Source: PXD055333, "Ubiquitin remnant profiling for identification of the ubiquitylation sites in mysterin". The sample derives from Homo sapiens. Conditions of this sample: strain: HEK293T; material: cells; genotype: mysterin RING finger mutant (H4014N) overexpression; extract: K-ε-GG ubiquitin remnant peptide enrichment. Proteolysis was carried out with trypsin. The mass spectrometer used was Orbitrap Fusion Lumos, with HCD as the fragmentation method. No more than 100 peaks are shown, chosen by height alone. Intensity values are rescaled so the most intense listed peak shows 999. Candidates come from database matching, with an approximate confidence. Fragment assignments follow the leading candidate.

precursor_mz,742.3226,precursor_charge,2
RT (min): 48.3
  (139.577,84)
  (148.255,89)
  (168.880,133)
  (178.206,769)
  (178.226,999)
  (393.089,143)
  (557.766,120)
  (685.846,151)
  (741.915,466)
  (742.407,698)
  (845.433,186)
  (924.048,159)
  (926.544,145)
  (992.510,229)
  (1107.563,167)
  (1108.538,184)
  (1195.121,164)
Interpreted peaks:
| m/z | ion |
|---|---|
| 845.433 | y5 |
| 992.510 | y6 |
Best candidate: SC[Carbamidomethyl]EDFQNWK[GG]R (60%)